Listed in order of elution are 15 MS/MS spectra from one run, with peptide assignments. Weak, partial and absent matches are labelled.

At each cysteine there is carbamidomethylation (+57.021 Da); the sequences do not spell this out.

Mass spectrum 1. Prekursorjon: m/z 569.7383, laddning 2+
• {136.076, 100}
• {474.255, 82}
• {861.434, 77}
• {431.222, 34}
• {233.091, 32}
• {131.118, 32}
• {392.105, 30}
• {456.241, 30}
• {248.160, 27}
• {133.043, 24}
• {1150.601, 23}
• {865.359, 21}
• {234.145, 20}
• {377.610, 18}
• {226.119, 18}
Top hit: ICCACPETK
Est. probability: 90%
Close rivals: none in contention
PTMs: only the fixed ones
Chemical formula: C44H75N13O16S3
Calculated mass: 1137.4617 Da
Precursor neutral mass: 1137.462 Da
Ions assigned:
m/z 248.16: y2 +TK
m/z 474.26: y4 +PE
m/z 865.36: y7 +CAC
m/z 456.24: y4-H2O
m/z 392.11: CCA internal
m/z 133.04: C(cam) immonium

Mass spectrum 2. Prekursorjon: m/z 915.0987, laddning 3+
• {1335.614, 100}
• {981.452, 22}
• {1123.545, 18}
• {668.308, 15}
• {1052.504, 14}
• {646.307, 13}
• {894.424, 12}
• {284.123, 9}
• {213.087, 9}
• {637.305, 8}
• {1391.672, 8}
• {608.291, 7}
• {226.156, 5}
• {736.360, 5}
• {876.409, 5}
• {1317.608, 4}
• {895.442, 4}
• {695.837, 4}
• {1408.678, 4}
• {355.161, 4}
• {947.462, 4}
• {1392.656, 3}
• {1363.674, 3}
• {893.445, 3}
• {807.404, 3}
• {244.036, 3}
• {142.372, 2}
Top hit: QGPKPGEQAAGGSGSVPDAASSAQASSTSR
Est. probability: 90%
Close rivals: none in contention
PTMs: none
Chemical formula: C109H179N37O46
Calculated mass: 2742.2805 Da
Protein match: Uncharacterized protein (LOC101261389, A0A3Q7IZU0)
Position in protein: 57-86
Precursor neutral mass: 2742.274 Da
Ions assigned:
m/z 608.29: y6
m/z 736.36: y7 +Q
m/z 807.40: y8 +A
m/z 894.42: y9 +S
m/z 981.45: y10 +S
m/z 1052.50: y11 +A
m/z 1123.55: y12 +A
m/z 1335.61: y14 +PD
m/z 668.31: y14²⁺
m/z 893.45: b9
m/z 1408.68: b16
m/z 1317.61: y14-H2O
m/z 876.41: b9-NH3
m/z 947.46: b10-NH3
m/z 646.31: b15-H2O²⁺
m/z 1391.67: b16-NH3
m/z 695.84: b16-H2O²⁺
m/z 213.09: PD internal
m/z 226.16: PK internal
m/z 284.12: PGE internal
m/z 355.16: PDAA internal

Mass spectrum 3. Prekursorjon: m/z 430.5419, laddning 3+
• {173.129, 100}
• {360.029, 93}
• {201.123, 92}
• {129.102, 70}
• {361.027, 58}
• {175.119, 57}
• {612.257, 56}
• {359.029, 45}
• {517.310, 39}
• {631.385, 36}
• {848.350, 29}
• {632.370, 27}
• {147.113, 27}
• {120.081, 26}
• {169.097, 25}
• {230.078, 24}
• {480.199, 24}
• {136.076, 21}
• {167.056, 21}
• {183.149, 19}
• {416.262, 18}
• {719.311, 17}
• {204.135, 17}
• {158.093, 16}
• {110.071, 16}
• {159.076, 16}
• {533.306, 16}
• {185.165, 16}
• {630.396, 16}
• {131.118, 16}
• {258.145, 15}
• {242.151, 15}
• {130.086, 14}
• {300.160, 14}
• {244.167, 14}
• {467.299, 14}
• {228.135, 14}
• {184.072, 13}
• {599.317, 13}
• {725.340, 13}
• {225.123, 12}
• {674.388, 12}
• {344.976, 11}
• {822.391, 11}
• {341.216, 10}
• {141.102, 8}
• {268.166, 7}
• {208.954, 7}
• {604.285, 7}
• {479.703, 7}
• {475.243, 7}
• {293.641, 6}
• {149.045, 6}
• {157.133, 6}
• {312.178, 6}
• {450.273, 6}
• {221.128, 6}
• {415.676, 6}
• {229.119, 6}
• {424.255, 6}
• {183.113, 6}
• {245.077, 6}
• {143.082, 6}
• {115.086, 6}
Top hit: SLLQEDEYHR
Est. probability: 99%
Close rivals: none in contention
PTMs: none
Chemical formula: C55H84N16O20
Calculated mass: 1288.6048 Da
Protein match: ferroxidase (LOC101265146, A0A3Q7HBP7)
Position in protein: 81-90
Precursor neutral mass: 1288.604 Da
Ions assigned:
m/z 175.12: y1 +R
m/z 312.18: y2 +H
m/z 475.24: y3 +Y
m/z 604.29: y4 +E
m/z 719.31: y5 +D
m/z 848.35: y6 +E
m/z 201.12: b2 +SL
m/z 158.09: y1-NH3
m/z 293.64: y4-H2O²⁺
m/z 415.68: y6-H2O²⁺
m/z 479.70: y7-H2O²⁺
m/z 480.20: y7-NH3²⁺
m/z 183.11: b2-H2O
m/z 424.26: b4-H2O
m/z 173.13: a2
m/z 110.07: H immonium
m/z 136.08: Y immonium

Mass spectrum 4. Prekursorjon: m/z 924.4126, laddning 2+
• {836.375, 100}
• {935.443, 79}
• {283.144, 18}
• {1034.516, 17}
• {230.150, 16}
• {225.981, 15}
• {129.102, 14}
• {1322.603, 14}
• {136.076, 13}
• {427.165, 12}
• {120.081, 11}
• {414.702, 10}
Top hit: FYTNCQVVGSAEETSR
Est. probability: 90%
Close rivals: none in contention
PTMs: only the fixed ones
Chemical formula: C77H118N22O29S
Calculated mass: 1846.8156 Da
Protein match: arginine--tRNA ligase (LOC101261392, A0A3Q7J2Z9)
Position in protein: 549-564
Precursor neutral mass: 1846.811 Da
Ions assigned:
m/z 836.38: y8
m/z 935.44: y9 +V
m/z 1034.52: y10 +V
m/z 1322.60: y12 +CQ
m/z 283.14: a2
m/z 120.08: F immonium
m/z 136.08: Y immonium

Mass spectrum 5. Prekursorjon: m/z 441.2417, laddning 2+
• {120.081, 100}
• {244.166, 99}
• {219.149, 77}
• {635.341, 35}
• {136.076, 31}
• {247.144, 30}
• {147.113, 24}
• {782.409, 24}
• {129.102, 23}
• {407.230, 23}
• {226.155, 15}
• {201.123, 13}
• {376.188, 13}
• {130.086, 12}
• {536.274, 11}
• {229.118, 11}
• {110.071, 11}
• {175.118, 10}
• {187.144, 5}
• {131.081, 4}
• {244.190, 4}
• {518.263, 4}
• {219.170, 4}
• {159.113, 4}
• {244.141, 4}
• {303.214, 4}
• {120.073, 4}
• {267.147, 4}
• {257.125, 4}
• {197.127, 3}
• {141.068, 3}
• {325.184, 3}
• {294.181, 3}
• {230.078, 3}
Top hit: VFVEYPK
Est. probability: 99%
Close rivals: none in contention
PTMs: none
Chemical formula: C44H64N8O11
Calculated mass: 880.4695 Da
Protein match: Pentacotripeptide-repeat region of PRORP domain-containing protein (LOC101257607, A0A3Q7IAM2)
Position in protein: 167-173
Precursor neutral mass: 880.469 Da
Ions assigned:
m/z 147.11: y1 +K
m/z 244.17: y2 +P
m/z 407.23: y3 +Y
m/z 536.27: y4 +E
m/z 635.34: y5 +V
m/z 782.41: y6 +F
m/z 247.14: b2 +VF
m/z 129.10: y1-H2O
m/z 130.09: y1-NH3
m/z 226.16: y2-H2O
m/z 518.26: y4-H2O
m/z 219.15: a2
m/z 201.12: VE-CO internal
m/z 229.12: VE internal
m/z 376.19: FVE internal
m/z 120.08: F immonium
m/z 136.08: Y immonium

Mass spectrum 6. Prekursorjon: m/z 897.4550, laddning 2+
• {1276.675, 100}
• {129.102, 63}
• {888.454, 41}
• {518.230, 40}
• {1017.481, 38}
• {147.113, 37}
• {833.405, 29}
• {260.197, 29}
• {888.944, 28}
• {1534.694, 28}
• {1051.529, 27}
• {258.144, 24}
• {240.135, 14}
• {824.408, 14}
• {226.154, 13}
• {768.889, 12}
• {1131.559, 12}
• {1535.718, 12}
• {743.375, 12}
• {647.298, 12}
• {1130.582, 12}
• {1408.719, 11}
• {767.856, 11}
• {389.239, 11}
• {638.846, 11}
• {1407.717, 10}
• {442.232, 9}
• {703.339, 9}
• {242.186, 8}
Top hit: KEEMPKYEEQLELK
Est. probability: 99%
Close rivals: none in contention
PTMs: none
Chemical formula: C79H128N18O27S
Calculated mass: 1792.8917 Da
Protein match: ATP synthase 24 kDa subunit, mitochondrial (LOC101262000, A0A494G8J8)
Position in protein: 186-199
Precursor neutral mass: 1792.895 Da
Ions assigned:
m/z 147.11: y1 +K
m/z 260.20: y2 +L
m/z 389.24: y3 +E
m/z 1051.53: y8
m/z 1276.68: y10 +PK
m/z 638.85: y10²⁺
m/z 1407.72: y11 +M
m/z 768.89: y12²⁺ +E
m/z 833.41: y13²⁺ +E
m/z 258.14: b2 +KE
m/z 518.23: b4 +EM
m/z 743.38: b6 +PK
m/z 703.34: b11²⁺
m/z 1534.69: b12 +E
m/z 767.86: b12²⁺
m/z 824.41: b13²⁺ +L
m/z 129.10: y1-H2O
m/z 242.19: y2-H2O
m/z 240.14: b2-H2O
m/z 888.94: prec-NH3²⁺
m/z 226.15: PK internal
m/z 647.30: PKYEE internal
m/z 1408.72: y11 M+1

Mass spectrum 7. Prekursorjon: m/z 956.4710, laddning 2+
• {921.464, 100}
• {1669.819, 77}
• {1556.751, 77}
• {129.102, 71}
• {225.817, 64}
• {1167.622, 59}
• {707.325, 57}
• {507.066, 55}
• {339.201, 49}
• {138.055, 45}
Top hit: DKLESGDFVTISTSQER
Est. probability: 60%
Close rivals: something else [40%]
Precursor neutral mass: 1910.927 Da
Ions assigned:
m/z 707.33: y6
m/z 921.46: y8 +TI
m/z 1167.62: y10 +FV
m/z 339.20: b3-H2O

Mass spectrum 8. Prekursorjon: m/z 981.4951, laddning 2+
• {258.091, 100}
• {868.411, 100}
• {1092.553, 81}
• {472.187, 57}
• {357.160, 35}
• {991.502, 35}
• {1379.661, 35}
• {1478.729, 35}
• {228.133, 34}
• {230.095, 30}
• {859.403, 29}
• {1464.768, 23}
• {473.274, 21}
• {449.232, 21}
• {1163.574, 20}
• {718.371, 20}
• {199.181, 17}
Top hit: IIPCVDTATAQETLSQSK
Est. probability: 90%
Close rivals: none in contention
PTMs: only the fixed ones
Chemical formula: C82H140N22O31S
Calculated mass: 1960.9776 Da
Protein match: Protein tweety homolog (A0A3Q7GI01)
Position in protein: 391-408
Precursor neutral mass: 1960.976 Da
Ions assigned:
m/z 449.23: y4
m/z 991.50: y9
m/z 1092.55: y10 +T
m/z 1379.66: y13 +DTA
m/z 1478.73: y14 +V
m/z 868.41: y16²⁺ +PC
m/z 859.40: y16-H2O²⁺
m/z 199.18: a2
m/z 230.10: PC-CO internal
m/z 258.09: PC internal
m/z 357.16: PCV internal
m/z 472.19: PCVD internal

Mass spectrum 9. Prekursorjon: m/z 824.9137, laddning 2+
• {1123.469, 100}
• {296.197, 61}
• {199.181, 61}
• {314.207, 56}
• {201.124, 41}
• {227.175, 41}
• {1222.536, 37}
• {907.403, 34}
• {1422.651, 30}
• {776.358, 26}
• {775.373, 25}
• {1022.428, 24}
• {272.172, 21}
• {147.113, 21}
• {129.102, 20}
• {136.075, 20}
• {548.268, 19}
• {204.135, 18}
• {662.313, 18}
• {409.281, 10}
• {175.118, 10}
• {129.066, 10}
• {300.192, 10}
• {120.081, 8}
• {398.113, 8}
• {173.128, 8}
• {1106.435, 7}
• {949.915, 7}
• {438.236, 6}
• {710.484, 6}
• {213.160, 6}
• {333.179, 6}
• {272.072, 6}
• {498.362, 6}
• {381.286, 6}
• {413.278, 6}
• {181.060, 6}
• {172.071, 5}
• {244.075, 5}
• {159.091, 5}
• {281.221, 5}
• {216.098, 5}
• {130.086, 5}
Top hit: LISLVTDMNNSQDAK
Est. probability: 99%
Close rivals: none in contention
PTMs: none
Chemical formula: C68H117N19O26S
Calculated mass: 1647.8138 Da
Protein match: E1 ubiquitin-activating enzyme (LOC101253520, A0A3Q7I083)
Position in protein: 391-405
Precursor neutral mass: 1647.813 Da
Ions assigned:
m/z 147.11: y1 +K
m/z 333.18: y3 +DA
m/z 548.27: y5 +SQ
m/z 662.31: y6 +N
m/z 776.36: y7 +N
m/z 907.40: y8 +M
m/z 1022.43: y9 +D
m/z 1123.47: y10 +T
m/z 1222.54: y11 +V
m/z 1422.65: y13 +SL
m/z 227.18: b2 +LI
m/z 314.21: b3 +S
m/z 129.10: y1-H2O
m/z 130.09: y1-NH3
m/z 201.12: y2-NH3
m/z 1106.44: y10-NH3
m/z 296.20: b3-H2O
m/z 409.28: b4-H2O
m/z 199.18: a2
m/z 213.16: LV internal
m/z 216.10: SQ internal
m/z 300.19: SLV internal
m/z 413.28: ISLV internal

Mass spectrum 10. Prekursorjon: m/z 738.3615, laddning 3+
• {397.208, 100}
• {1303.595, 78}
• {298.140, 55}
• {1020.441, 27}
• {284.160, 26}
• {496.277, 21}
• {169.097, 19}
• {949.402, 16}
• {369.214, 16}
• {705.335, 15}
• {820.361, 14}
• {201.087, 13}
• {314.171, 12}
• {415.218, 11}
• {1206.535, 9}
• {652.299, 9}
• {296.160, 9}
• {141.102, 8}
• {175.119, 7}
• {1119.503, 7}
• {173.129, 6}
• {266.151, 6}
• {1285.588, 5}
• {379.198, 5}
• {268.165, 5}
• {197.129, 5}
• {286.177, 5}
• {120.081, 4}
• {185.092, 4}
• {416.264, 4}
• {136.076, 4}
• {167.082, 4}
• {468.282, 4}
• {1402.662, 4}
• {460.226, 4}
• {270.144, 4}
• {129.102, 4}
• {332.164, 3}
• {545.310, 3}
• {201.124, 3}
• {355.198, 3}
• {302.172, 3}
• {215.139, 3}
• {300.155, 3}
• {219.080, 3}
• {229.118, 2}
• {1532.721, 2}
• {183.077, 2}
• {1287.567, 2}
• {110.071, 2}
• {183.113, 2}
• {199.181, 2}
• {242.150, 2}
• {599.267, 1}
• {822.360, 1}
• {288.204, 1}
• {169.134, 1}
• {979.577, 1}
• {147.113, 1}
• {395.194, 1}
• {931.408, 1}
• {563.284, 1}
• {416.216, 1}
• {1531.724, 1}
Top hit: (ac)-ASLTVPAEVPSVAEDCEQLR
Est. probability: 99%
Close rivals: none in contention
PTMs: acetylation on the N-terminus
Chemical formula: C93H153N25O35S
Calculated mass: 2212.0682 Da
Protein match: Annexin (AN34, O81536)
Position in protein: 2-21
Precursor neutral mass: 2212.063 Da
Ions assigned:
m/z 175.12: y1 +R
m/z 288.20: y2 +L
m/z 416.26: y3 +Q
m/z 545.31: y4 +E
m/z 705.34: y5 +C
m/z 820.36: y6 +D
m/z 949.40: y7 +E
m/z 1020.44: y8 +A
m/z 1119.50: y9 +V
m/z 1206.54: y10 +S
m/z 1303.60: y11 +P
m/z 652.30: y11²⁺
m/z 1402.66: y12 +V
m/z 201.09: b2 +(ac)-AS
m/z 314.17: b3 +L
m/z 415.22: b4 +T
m/z 1285.59: y11-H2O
m/z 183.08: b2-H2O
m/z 296.16: b3-H2O
m/z 397.21: b4-H2O
m/z 496.28: b5-H2O
m/z 286.18: a3
m/z 141.10: PA-CO internal
m/z 167.08: PS-H2O internal
m/z 169.10: PA internal
m/z 169.13: VP-CO internal
m/z 173.13: SL-CO internal
m/z 183.11: SL-H2O internal
m/z 185.09: PS internal
m/z 197.13: VP internal
m/z 201.12: SL internal
m/z 215.14: LT internal
m/z 229.12: EV internal
m/z 242.15: QL internal
m/z 266.15: VPS-H2O internal
m/z 268.17: VPA internal
m/z 284.16: VPS internal
m/z 298.14: PAE internal
m/z 300.16: AEV internal
m/z 302.17: SLT internal
m/z 355.20: PSVA internal
m/z 369.21: TVPA internal
m/z 599.27: PSVAED internal

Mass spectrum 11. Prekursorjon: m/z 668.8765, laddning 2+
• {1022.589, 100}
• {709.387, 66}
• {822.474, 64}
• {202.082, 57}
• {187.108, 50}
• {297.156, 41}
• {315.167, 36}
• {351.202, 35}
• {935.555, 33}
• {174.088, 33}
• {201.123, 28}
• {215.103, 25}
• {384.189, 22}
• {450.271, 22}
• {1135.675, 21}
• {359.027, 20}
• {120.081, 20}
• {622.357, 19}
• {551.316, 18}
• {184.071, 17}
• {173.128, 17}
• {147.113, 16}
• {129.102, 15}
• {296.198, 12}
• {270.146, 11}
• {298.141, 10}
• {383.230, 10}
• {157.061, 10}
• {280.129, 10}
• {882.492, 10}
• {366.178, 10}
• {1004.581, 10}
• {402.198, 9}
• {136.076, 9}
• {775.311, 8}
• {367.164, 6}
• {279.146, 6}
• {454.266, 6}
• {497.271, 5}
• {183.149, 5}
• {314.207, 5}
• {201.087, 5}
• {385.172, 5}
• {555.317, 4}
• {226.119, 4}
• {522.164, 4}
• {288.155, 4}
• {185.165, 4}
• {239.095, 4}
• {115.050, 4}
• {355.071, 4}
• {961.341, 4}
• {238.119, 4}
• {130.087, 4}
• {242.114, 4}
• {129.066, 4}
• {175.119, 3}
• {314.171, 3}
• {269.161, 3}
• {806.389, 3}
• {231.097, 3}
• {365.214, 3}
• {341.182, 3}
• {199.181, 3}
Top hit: NSISLLSATVGFK
Est. probability: 99%
Close rivals: none in contention
PTMs: none
Chemical formula: C60H101N15O19
Calculated mass: 1335.7398 Da
Protein match: Beta-galactosidase (LOC101260450, A0A3Q7I5X6)
Position in protein: 534-546
Precursor neutral mass: 1335.738 Da
Ions assigned:
m/z 147.11: y1 +K
m/z 351.20: y3 +GF
m/z 450.27: y4 +V
m/z 551.32: y5 +T
m/z 622.36: y6 +A
m/z 709.39: y7 +S
m/z 822.47: y8 +L
m/z 935.56: y9 +L
m/z 1022.59: y10 +S
m/z 1135.68: y11 +I
m/z 202.08: b2 +NS
m/z 315.17: b3 +I
m/z 402.20: b4 +S
m/z 129.10: y1-H2O
m/z 130.09: y1-NH3
m/z 1004.58: y10-H2O
m/z 184.07: b2-H2O
m/z 297.16: b3-H2O
m/z 298.14: b3-NH3
m/z 384.19: b4-H2O
m/z 385.17: b4-NH3
m/z 497.27: b5-H2O
m/z 174.09: a2
m/z 173.13: SI-CO internal
m/z 201.12: SI internal
m/z 270.15: SIS-H2O internal
m/z 288.16: SIS internal
m/z 296.20: ISL-H2O internal
m/z 314.21: ISL internal
m/z 120.08: F immonium

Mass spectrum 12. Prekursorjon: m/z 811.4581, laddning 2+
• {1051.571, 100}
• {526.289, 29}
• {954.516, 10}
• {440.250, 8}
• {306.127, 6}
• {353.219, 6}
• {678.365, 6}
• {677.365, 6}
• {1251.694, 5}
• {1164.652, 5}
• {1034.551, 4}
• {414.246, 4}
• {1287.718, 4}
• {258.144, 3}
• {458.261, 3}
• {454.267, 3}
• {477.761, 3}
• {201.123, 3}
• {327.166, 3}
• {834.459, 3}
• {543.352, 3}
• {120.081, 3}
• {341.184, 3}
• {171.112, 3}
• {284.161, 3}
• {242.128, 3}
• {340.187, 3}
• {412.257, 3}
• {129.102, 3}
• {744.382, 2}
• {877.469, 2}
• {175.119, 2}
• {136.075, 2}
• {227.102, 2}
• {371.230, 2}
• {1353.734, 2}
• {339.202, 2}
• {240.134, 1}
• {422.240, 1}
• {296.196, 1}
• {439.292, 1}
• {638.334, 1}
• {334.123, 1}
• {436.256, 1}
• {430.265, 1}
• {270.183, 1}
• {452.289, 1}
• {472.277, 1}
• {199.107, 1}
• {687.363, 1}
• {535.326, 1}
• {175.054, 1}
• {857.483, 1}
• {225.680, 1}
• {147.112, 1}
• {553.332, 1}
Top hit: IGVTSLPPLGCLPAAR
Est. probability: 99%
Close rivals: none in contention
PTMs: only the fixed ones
Chemical formula: C72H124N20O20S
Calculated mass: 1620.9021 Da
Protein match: GDSL esterase/lipase APG (A0A3Q7FVV5)
Position in protein: 219-234
Precursor neutral mass: 1620.902 Da
Ions assigned:
m/z 175.12: y1 +R
m/z 414.25: y4 +PAA
m/z 687.36: y6 +CL
m/z 744.38: y7 +G
m/z 954.52: y9 +PL
m/z 477.76: y9²⁺
m/z 1051.57: y10 +P
m/z 526.29: y10²⁺
m/z 1164.65: y11 +L
m/z 1251.69: y12 +S
m/z 171.11: b2 +IG
m/z 270.18: b3 +V
m/z 371.23: b4 +T
m/z 458.26: b5 +S
m/z 1034.55: y10-NH3
m/z 353.22: b4-H2O
m/z 440.25: b5-H2O
m/z 553.33: b6-H2O
m/z 1287.72: b13-H2O
m/z 430.27: a5
m/z 201.12: VT internal
m/z 240.13: PAA internal
m/z 258.14: GVT internal
m/z 638.33: PPLGCL internal

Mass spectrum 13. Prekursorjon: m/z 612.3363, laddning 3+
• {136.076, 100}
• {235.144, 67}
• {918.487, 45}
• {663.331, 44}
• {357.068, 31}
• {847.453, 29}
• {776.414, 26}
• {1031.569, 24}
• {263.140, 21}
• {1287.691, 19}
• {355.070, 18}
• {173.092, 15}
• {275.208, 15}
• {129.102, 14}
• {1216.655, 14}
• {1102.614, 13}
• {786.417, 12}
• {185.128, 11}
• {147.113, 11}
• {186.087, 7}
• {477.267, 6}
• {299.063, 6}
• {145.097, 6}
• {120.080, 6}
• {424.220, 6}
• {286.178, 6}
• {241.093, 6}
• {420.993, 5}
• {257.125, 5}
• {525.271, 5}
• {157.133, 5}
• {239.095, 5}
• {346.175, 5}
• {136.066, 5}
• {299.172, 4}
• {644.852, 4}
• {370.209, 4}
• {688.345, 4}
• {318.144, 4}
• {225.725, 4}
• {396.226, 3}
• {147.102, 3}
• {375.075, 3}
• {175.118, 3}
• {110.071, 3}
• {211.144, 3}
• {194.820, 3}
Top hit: VYTAIANALAAIGESDKK
Est. probability: 99%
Close rivals: none in contention
PTMs: none
Chemical formula: C81H135N21O27
Calculated mass: 1833.9836 Da
Protein match: K Homology domain-containing protein (LOC101248503, A0A3Q7HLD4)
Position in protein: 114-131
Precursor neutral mass: 1833.987 Da
Ions assigned:
m/z 147.11: y1 +K
m/z 275.21: y2 +K
m/z 477.27: y4 +SD
m/z 663.33: y6 +GE
m/z 776.41: y7 +I
m/z 847.45: y8 +A
m/z 918.49: y9 +A
m/z 1031.57: y10 +L
m/z 1102.61: y11 +A
m/z 1216.66: y12 +N
m/z 1287.69: y13 +A
m/z 263.14: b2 +VY
m/z 129.10: y1-H2O
m/z 346.18: b3-H2O
m/z 786.42: b8-H2O
m/z 235.14: a2
m/z 145.10: TA-CO internal
m/z 157.13: AI-CO internal
m/z 173.09: TA internal
m/z 185.13: AI internal
m/z 186.09: AN internal
m/z 257.13: ANA internal
m/z 286.18: TAI internal
m/z 299.17: IAN internal
m/z 370.21: AIAN internal
m/z 136.08: Y immonium

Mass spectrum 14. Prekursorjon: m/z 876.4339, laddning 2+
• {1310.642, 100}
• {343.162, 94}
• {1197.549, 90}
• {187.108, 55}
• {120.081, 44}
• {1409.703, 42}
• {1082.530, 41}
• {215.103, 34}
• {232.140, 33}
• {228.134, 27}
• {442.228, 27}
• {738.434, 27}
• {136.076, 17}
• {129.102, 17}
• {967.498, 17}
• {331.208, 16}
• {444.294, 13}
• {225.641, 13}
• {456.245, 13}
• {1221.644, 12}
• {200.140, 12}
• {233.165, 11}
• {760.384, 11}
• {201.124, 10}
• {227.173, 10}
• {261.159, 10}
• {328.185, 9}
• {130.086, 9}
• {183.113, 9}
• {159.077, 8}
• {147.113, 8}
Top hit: DVQVLDDNDFFLVGR
Est. probability: 99%
Close rivals: none in contention
PTMs: none
Chemical formula: C78H118N20O26
Calculated mass: 1750.8526 Da
Protein match: 4-hydroxy-tetrahydrodipicolinate synthase (LOC101250089, A0A3Q7FJL9)
Position in protein: 342-356
Precursor neutral mass: 1750.853 Da
Ions assigned:
m/z 232.14: y2 +GR
m/z 331.21: y3 +V
m/z 444.29: y4 +L
m/z 738.43: y6 +FF
m/z 967.50: y8 +ND
m/z 1082.53: y9 +D
m/z 1197.55: y10 +D
m/z 1310.64: y11 +L
m/z 1409.70: y12 +V
m/z 215.10: b2 +DV
m/z 343.16: b3 +Q
m/z 442.23: b4 +V
m/z 760.38: y13-H2O²⁺
m/z 187.11: a2
m/z 200.14: VQ-CO internal
m/z 228.13: VQ internal
m/z 233.17: FL-CO internal
m/z 261.16: FL internal
m/z 328.19: VLD internal
m/z 456.25: QVLD internal
m/z 120.08: F immonium

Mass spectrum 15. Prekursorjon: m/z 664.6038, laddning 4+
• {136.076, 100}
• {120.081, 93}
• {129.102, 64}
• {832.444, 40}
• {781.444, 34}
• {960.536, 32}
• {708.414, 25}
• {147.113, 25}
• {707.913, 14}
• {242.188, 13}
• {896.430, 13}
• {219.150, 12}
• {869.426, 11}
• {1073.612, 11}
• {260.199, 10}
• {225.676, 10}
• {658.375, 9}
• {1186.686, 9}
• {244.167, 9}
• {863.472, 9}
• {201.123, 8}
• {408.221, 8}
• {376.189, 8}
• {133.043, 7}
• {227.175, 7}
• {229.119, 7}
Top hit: EPLKFDNSYFVELLKGESEGLLK
Est. probability: 90%
Close rivals: none in contention
PTMs: none
Chemical formula: C123H191N27O38
Calculated mass: 2654.3843 Da
Precursor neutral mass: 2654.386 Da
Ions assigned:
m/z 147.11: y1 +K
m/z 260.20: y2 +L
m/z 832.44: y8
m/z 960.54: y9 +K
m/z 1073.61: y10 +L
m/z 1186.69: y11 +L
m/z 658.38: y12²⁺ +E
m/z 707.91: y13²⁺ +V
m/z 781.44: y14²⁺ +F
m/z 129.10: y1-H2O
m/z 242.19: y2-H2O
m/z 201.12: VE-CO internal
m/z 227.18: LL internal
m/z 229.12: VE internal
m/z 376.19: FVE internal
m/z 120.08: F immonium
m/z 136.08: Y immonium

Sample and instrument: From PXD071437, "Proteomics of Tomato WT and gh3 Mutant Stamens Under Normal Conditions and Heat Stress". Organism: Solanum lycopersicum. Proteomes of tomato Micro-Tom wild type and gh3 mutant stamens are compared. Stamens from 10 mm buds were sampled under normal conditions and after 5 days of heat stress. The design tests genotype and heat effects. Stamens ground, lysed in SDT buffer, FASP tryptic digestion, nano-UPLC coupled to Q Exactive Plus orbitrap mass spectrometer. Experimental condition: strain: Micro-Tom; material: stamens from 10 mm floral buds. Digestion protease: trypsin.